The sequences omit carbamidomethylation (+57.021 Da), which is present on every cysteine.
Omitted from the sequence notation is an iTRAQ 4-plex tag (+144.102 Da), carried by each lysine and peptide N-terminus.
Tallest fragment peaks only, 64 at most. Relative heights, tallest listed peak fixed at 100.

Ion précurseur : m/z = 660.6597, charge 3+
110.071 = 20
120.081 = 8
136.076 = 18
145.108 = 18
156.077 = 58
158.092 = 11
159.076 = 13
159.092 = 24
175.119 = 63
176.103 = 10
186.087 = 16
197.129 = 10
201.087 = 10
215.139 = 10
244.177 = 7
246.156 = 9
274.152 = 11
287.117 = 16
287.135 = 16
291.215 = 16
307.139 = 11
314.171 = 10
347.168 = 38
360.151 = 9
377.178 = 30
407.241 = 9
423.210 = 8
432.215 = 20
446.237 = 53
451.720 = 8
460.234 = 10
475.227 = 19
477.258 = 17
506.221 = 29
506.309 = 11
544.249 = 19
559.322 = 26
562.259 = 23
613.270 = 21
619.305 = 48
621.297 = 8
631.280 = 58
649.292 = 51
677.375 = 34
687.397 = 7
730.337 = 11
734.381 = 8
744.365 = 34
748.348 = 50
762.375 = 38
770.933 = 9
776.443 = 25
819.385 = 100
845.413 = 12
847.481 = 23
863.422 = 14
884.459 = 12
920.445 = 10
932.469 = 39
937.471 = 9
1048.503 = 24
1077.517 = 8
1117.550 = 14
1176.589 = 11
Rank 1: ESNSSLTGQLAELESDR
Posterior probability: 99%
Modified residues: only the fixed ones
Error: +0.4 ppm
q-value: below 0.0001
Protein match: Coiled-coil domain-containing protein 136 (Ccdc136, Q3TVA9)
Protein's organism: Mus musculus
Observed mass: 1978.957 Da
Stretches of unproven order: S2-N3, S15-D16
Peaks accounted for: 145.11: tag ion, 158.09: y1-NH3, 159.08: int. TG, 175.12: y1, 186.09: int. GQ, 197.13: int. LT-H2O, 201.09: int. AE, 215.14: int. LT, 246.16: a1, 274.15: b1, 287.14: int. TGQ, 314.17: int. LAE, 360.15: y3-NH3, 377.18: y3, 475.23: b3, 506.22: y4, 544.25: b4-H2O, 562.26: b4, 619.31: y5, 621.30: a5, 631.28: b5-H2O, 649.29: b5, 730.34: y6-H2O, 734.38: a6, 744.37: b6-H2O, 748.35: y6, 762.38: b6, 819.39: y7, 845.41: b7-H2O, 863.42: b7, 920.45: b8, 932.47: y8, 1048.50: b9, 1117.55: y10

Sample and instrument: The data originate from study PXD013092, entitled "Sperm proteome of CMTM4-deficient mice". Species sampled: Mus musculus. Conditions of this sample: material: sperm; itraq mix: Cmtm4 knockout and wild type. Protease: trypsin. MS/MS acquired on Q Exactive.